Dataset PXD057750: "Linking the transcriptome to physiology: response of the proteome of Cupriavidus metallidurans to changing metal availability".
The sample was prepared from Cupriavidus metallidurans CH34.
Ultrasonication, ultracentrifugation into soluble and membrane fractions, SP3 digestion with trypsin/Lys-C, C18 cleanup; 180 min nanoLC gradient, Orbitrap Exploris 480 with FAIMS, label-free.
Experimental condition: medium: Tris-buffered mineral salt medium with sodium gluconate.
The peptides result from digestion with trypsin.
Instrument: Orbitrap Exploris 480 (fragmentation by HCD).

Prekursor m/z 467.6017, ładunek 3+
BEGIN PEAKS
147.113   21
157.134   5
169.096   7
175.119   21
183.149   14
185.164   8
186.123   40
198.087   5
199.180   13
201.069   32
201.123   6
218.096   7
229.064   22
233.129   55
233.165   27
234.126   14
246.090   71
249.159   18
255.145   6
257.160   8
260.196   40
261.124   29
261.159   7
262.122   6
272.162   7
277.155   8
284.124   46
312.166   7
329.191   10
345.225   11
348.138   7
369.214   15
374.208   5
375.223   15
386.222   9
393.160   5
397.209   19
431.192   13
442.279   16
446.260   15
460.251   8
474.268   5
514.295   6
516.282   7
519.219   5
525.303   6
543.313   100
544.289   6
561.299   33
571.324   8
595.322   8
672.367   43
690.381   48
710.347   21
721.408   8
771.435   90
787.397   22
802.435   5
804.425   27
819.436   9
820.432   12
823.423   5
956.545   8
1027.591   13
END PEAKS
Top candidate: PYIAGKPISEVAR [near certain]
Modifications: none
Formula: C64H105N17O18
Mass error: +0.7 ppm
Share of listed intensity explained: 25%
Cleavages seen: 8 of 12
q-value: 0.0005
Protein match: Histidinol-phosphate aminotransferase (hisC, Q1LQH3)
Cleavage: one end was not made by the enzyme
Order not shown by the fragments: P1-Y2, G5-K6, P7-I8, V11-A12
Assignments:
BEGIN PEAKS
147.113   21 [?]
157.134   5 [?]
169.096   7 [?]
175.119   21 [y1]
183.149   14 [?]
185.164   8 [?]
186.123   40 [?]
198.087   5 [?]
199.180   13 [?]
201.069   32 [?]
201.123   6 [?]
218.096   7 [?]
229.064   22 [?]
233.129   55 [a2]
233.165   27 [?]
234.126   14 [?]
246.090   71 [?]
249.159   18 [?]
255.145   6 [?]
257.160   8 [int(AGK)]
260.196   40 [?]
261.124   29 [b2]
261.159   7 [?]
262.122   6 [?]
272.162   7 [?]
277.155   8 [?]
284.124   46 [?]
312.166   7 [?]
329.191   10 [?]
345.225   11 [y3]
348.138   7 [?]
369.214   15 [?]
374.208   5 [b3]
375.223   15 [?]
386.222   9 [y7(2+)]
393.160   5 [?]
397.209   19 [?]
431.192   13 [?]
442.279   16 [?]
446.260   15 [?]
460.251   8 [?]
474.268   5 [y4]
514.295   6 [y10(2+)]
516.282   7 [?]
519.219   5 [?]
525.303   6 [?]
543.313   100 [?]
544.289   6 [?]
561.299   33 [y5]
571.324   8 [?]
595.322   8 [?]
672.367   43 [?]
690.381   48 [?]
710.347   21 [?]
721.408   8 [?]
771.435   90 [y7]
787.397   22 [?]
802.435   5 [?]
804.425   27 [?]
819.436   9 [?]
820.432   12 [?]
823.423   5 [?]
956.545   8 [y9]
1027.591   13 [y10]
END PEAKS